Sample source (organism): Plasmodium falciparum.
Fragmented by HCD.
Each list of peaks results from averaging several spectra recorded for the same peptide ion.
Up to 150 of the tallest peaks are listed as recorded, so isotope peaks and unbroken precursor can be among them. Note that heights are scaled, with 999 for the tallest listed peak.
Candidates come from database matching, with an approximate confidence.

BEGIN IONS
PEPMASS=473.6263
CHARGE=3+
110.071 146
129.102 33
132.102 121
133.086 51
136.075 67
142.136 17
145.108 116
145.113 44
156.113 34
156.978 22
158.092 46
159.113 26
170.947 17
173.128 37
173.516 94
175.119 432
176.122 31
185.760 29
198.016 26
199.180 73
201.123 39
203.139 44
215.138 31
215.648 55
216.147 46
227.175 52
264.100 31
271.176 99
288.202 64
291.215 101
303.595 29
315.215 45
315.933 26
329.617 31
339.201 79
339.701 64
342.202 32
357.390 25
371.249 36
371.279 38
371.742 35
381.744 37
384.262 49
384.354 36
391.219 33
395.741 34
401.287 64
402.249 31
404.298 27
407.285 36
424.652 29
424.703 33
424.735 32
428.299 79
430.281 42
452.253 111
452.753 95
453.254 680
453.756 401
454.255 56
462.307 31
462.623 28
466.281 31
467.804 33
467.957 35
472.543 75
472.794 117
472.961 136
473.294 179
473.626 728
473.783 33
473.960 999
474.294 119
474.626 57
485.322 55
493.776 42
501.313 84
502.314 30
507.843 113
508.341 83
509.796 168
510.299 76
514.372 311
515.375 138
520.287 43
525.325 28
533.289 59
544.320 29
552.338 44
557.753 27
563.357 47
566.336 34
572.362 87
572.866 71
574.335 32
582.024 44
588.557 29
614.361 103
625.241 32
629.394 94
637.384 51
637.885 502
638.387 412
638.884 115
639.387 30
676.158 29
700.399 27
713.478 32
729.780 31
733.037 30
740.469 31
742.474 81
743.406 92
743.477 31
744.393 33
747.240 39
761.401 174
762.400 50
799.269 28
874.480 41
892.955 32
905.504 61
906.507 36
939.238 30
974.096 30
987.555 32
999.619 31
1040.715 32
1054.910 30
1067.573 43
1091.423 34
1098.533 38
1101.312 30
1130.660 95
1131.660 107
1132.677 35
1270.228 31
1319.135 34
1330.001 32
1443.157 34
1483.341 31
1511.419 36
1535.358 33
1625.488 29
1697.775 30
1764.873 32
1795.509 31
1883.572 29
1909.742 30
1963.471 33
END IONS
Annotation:
ion	m/z
y1	175.119
y2	288.202
y3	401.287
y4	514.372
y5	629.394
y6	742.474
y6++	371.742
y7++	507.843
y8++	572.362
b3++	339.201
b4++	395.741
b5	905.504
b5++	453.254
b6++	509.796
b7	1131.660
b7++	566.336
y1-NH3	158.092
y2-NH3	271.176
y3-NH3	384.262
y8-H2O++	563.357
b8-NH3++	614.361
precursor-NH3+++	467.957
precursor+++	473.626
II-CO internal	199.180
II internal	227.175
LDI internal	342.202
EK(itraq4) internal	402.249
K(itraq4)LD internal	501.313
cleaved tag	145.108
y1 13C	176.122
b3++ 13C	339.701
b5++ 13C	453.756
b5++ 13C2	454.255
precursor+++ 13C	473.960
precursor+++ 13C2	474.294
precursor+++ 13C3	474.626
K(itraq4)LD internal 13C	502.314
y7++ 13C	508.341
b6++ 13C	510.299
y4 13C	515.375
y8++ 13C	572.866
y6 13C	743.477
b5 13C	906.507
b7 13C	1132.677
Assignment: (itraq4)-MEK(itraq4)LDIIIR
Posterior probability: 99%
Modifications: an iTRAQ 4-plex tag on the N-terminus and an iTRAQ 4-plex tag on K3 | Formula: C58[13C]6H115N15[15N]2O16S | Calculated monoisotopic mass: 1417.8570 Da | Bond coverage: 8 of 8 | Residues whose order the peaks leave open: none